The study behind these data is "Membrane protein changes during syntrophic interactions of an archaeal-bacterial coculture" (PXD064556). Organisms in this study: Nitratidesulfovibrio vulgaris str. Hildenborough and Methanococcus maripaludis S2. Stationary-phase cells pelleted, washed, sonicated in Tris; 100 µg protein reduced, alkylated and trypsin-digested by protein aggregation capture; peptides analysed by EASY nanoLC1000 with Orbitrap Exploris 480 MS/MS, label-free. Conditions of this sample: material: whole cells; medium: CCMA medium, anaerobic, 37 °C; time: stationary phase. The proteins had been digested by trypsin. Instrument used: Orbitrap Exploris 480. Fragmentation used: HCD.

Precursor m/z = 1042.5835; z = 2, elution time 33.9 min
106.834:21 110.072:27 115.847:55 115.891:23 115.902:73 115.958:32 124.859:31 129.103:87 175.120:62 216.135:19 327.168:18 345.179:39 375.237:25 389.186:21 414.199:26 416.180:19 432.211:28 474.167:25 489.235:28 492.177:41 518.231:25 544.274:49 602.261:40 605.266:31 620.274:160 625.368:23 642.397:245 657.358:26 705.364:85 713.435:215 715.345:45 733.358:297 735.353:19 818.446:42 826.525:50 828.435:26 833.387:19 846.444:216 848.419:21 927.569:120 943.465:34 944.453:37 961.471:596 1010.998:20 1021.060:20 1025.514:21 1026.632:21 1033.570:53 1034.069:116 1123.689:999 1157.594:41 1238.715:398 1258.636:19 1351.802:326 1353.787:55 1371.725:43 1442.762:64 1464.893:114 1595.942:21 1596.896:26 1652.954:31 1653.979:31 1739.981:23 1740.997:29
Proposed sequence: KSESGMIIDPVTIAPGLTVR (prob. 99%)
Formula: C91H158N24O29S | Monoisotopic mass: 2083.1347 Da | Bond coverage: 15 of 19 | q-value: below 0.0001 | Protein match: Inosine-5'-monophosphate dehydrogenase (guaB, Q72D85) | Position in protein: 88-107 | Organism: Nitratidesulfovibrio vulgaris
Fragment ions:
| m/z | ion |
|---|---|
| 175.120 | y1 +R |
| 375.237 | y3 +TV |
| 642.397 | y6 +PGL |
| 713.435 | y7 +A |
| 826.525 | y8 +I |
| 927.569 | y9 +T |
| 1026.632 | y10 +V |
| 1123.689 | y11 +P |
| 1238.715 | y12 +D |
| 1351.802 | y13 +I |
| 1464.893 | y14 +I |
| 1595.942 | y15 +M |
| 1652.954 | y16 +G |
| 1739.981 | y17 +S |
| 216.135 | b2 +KS |
| 345.179 | b3 +E |
| 432.211 | b4 +S |
| 489.235 | b5 +G |
| 620.274 | b6 +M |
| 733.358 | b7 +I |
| 846.444 | b8 +I |
| 961.471 | b9 +D |
| 1157.594 | b11 +PV |
| 1258.636 | b12 +T |
| 1371.725 | b13 +I |
| 1442.762 | b14 +A |
| 625.368 | y6-NH3 |
| 327.168 | b3-H2O |
| 414.199 | b4-H2O |
| 602.261 | b6-H2O |
| 715.345 | b7-H2O |
| 828.435 | b8-H2O |
| 943.465 | b9-H2O |
| 944.453 | b9-NH3 |
| 705.364 | a7 |
| 818.446 | a8 |
| 1033.570 | precursor-H2O^2+ |
| 1034.069 | precursor-NH3^2+ |
| 389.186 | int SGMI |
| 1740.997 | y17 M+1 |